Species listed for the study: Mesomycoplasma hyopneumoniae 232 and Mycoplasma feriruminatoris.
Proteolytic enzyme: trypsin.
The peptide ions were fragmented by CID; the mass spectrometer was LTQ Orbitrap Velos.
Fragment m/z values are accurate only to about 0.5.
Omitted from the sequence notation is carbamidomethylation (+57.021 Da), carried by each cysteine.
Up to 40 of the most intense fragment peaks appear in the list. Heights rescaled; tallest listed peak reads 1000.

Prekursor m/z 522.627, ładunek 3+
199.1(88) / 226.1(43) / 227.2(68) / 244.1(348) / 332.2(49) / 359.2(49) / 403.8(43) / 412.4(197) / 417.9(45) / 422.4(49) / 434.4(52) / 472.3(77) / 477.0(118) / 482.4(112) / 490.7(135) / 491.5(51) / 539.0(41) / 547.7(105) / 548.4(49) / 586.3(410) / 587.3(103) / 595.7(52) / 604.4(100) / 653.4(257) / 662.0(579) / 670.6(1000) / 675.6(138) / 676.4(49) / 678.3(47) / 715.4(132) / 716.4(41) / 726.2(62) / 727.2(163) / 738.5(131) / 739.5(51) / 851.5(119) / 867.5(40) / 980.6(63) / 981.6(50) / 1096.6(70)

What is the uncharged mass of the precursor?
The value is 1564.859 Da, the product of (m/z − 1.00728) and 3.

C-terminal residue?
K, that is, lysine.

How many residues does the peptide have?
Peptide length = 13 residues.

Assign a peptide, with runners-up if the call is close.
* LILHFNLENLDPK, 99%

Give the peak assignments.
199.1	a2+
226.1	y2-H2O+
244.1	y2+
359.2	y3+
472.3	y4+
490.7	b8++
547.7	b9++
586.3	y5+
587.3	y5+ 13C
604.4	b10++
662.0	b11++
670.6	y11++
715.4	y6+
716.4	y6+ 13C
727.2	y12++
738.5	b6+
739.5	b6+ 13C
851.5	b7+
980.6	b8+
981.6	b8+ 13C

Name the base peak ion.
mz=670.6; ion=y11++; description=the last 11 residues (LHFNLENLDPK), charge 2+

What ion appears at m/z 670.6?
m/z 670.6, ion y11++, the last 11 residues (LHFNLENLDPK), charge 2+.